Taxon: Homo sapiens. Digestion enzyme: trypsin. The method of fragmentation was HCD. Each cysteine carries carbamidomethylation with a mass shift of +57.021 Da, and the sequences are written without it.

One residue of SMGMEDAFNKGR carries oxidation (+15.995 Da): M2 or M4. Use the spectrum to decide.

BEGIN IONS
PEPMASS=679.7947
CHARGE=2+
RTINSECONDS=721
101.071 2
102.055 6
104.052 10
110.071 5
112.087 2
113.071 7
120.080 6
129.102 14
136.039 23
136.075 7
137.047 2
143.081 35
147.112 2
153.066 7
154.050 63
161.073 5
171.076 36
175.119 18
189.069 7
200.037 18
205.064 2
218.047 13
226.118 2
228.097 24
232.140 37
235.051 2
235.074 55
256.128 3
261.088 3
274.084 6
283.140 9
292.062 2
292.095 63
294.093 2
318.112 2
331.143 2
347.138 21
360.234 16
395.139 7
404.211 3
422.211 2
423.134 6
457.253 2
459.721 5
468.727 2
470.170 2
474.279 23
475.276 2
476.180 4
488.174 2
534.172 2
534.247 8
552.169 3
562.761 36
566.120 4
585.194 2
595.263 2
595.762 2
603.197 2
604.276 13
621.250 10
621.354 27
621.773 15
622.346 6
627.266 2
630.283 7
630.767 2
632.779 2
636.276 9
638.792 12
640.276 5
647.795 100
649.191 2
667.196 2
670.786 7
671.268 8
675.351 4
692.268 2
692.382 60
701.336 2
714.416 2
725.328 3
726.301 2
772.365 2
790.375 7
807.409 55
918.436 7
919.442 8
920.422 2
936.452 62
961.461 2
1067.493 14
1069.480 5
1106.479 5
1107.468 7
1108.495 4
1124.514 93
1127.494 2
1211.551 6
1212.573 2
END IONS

M2 fits b2 at 235.074, b3 at 292.095 and y10 at 1124.514; the alternative, M4, fails to. M2 is the modified position, so the peptide reads SM(ox)GMEDAFNKGR.

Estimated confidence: high
Interpreted peaks: 102.055 (imm E), 104.052 (imm M), 112.087 (imm R-NH3), 120.080 (imm F), 161.073 (internal GM-CO), 171.076 (b2-CH4SO), 175.119 (y1), 189.069 (internal GM), 205.064 (internal M(ox)G), 228.097 (b3-CH4SO), 232.140 (y2), 235.074 (b2), 261.088 (internal ME), 274.084 (b3-H2O), 292.095 (b3), 318.112 (internal GME), 360.234 (y3), 395.139 (a4), 404.211 (y7^2), 423.134 (b4), 457.253 (y4-NH3), 459.721 (y8-H2O^2), 468.727 (y8^2), 474.279 (y4), 534.172 (b5-H2O), 534.247 (y9^2), 562.761 (y10^2), 604.276 (y11-CH4SO^2), 627.266 (y11-H2O^2), 636.276 (y11^2), 647.795 (prec-CH4SO^2), 649.191 (b6-H2O), 670.786 (prec-H2O^2), 675.351 (y6-NH3), 692.382 (y6), 790.375 (y7-NH3), 807.409 (y7), 918.436 (y8-H2O), 919.442 (y8-H2O isotope), 936.452 (y8), 1067.493 (y9), 1124.514 (y10)